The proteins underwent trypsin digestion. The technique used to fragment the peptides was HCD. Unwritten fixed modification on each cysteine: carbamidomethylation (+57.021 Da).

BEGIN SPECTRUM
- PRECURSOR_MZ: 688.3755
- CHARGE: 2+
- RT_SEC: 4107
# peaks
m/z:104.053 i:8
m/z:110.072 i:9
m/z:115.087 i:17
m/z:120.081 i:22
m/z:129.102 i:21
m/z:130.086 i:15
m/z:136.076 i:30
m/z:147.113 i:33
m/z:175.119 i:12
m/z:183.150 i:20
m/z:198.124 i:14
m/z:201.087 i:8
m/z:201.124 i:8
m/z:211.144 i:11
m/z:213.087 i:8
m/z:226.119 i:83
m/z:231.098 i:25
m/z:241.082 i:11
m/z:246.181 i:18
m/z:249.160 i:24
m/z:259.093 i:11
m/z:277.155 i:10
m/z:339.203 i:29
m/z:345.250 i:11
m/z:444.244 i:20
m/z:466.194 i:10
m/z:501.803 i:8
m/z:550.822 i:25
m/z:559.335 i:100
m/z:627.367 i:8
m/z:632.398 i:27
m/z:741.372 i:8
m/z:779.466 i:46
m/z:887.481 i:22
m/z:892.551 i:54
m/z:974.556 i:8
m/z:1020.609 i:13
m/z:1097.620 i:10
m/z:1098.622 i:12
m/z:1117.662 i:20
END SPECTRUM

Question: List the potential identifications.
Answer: EEPQLFSTVVVK (99%)

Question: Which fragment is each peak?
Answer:
  120.081 F immonium
  129.102 y1-H2O
  130.086 y1-NH3
  147.113 y1
  198.124 internal PQ-CO
  201.124 internal TV
  226.119 internal PQ
  231.098 a2
  241.082 b2-H2O
  246.181 y2
  259.093 b2
  339.203 internal PQL
  345.250 y3
  466.194 b4-H2O
  501.803 y9-H2O++
  550.822 y10-NH3++
  559.335 y10++
  632.398 y6
  779.466 y7
  892.551 y8
  1020.609 y9
  1117.662 y10

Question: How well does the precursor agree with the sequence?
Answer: The calculated m/z equals 688.3770; accordingly, the error equals -2.2 ppm.